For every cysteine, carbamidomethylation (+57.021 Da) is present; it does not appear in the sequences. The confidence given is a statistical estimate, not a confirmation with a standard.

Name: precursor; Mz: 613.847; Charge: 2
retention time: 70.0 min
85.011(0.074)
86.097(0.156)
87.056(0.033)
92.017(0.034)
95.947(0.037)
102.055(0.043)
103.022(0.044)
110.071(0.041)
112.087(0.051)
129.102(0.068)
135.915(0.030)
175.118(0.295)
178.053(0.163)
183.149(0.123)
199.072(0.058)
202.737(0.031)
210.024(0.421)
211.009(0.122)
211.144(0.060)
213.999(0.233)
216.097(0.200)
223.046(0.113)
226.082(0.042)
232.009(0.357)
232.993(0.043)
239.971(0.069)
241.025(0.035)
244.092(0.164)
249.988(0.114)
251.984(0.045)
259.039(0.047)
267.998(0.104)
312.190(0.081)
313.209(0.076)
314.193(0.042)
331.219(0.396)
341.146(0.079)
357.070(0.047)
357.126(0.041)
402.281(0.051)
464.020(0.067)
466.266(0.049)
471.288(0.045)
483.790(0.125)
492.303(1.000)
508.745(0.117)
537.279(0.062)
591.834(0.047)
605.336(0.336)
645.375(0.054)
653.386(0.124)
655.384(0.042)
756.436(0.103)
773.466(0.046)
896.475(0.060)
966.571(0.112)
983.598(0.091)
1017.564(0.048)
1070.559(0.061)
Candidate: NEPITLIDRR 99%
Mods: none | Chemical formula: C52H91N17O17 | Theoretical neutral mass: 1225.6779 Da | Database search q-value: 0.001 | Measured neutral mass: 1225.679 Da | Order not fixed by the main ion series: N1-E2, T5-D8
Ions assigned:
86.10,imm. L/I
87.06,a1
102.06,imm. E
112.09,imm. R-NH3
175.12,y1
183.15,internal PI-CO
211.14,internal PI
216.10,a2
226.08,b2-H2O
244.09,b2
312.19,internal PIT
313.21,y2-H2O
314.19,y2-NH3
331.22,y2
341.15,b3
483.79,y8-NH3²⁺
492.30,y8²⁺
605.34,prec-NH3²⁺
653.39,internal PITLID
655.38,y5-NH3
756.44,y6-NH3
773.47,y6
896.48,b8
966.57,y8-NH3
983.60,y8

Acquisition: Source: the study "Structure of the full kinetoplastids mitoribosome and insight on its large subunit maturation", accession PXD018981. The study's record names Leishmania tarentolae and Trypanosoma cruzi cruzi. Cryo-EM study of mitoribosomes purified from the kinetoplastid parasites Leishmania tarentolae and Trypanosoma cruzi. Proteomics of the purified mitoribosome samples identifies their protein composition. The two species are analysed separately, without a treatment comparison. Cleavage enzyme: trypsin. Run on Q Exactive.